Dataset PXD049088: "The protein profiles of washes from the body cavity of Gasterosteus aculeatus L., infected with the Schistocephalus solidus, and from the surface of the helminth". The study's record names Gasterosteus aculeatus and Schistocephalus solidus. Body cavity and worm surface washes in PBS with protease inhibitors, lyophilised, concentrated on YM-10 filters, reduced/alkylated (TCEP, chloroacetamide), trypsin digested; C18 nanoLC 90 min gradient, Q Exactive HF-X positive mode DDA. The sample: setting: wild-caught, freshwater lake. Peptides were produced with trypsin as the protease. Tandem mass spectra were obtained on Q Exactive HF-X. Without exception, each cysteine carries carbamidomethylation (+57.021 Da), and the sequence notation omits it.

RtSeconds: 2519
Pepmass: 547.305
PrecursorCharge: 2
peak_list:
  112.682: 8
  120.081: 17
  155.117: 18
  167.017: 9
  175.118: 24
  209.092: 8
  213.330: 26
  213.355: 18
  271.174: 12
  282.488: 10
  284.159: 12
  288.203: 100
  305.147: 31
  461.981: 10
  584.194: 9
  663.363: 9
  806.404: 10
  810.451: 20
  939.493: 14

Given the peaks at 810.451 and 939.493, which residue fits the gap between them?
Spacing 129.042 -> glutamate (E), residue mass 129.043.

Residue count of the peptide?
A total of 8 residues.

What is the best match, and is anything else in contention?
(+26.02)-KEFFIDLR
Assignment confidence: 90%
Close rivals: n/a

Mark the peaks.
imm(F) = 120.08, b1+ = 155.12, y1+ = 175.12, y2-NH3+ = 271.17, b2+ = 284.16, y2+ = 288.20, b6+ = 806.40, y6+ = 810.45, y7+ = 939.49

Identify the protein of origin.
Complement component c3a, duplicate 5 (G3Q4X5, Gasterosteus aculeatus), residues 819 to 826 (not unique: other genes encoding it, 15).

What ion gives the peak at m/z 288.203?
m/z 288.203: y2+, the last 2 residues (LR), charge 1+.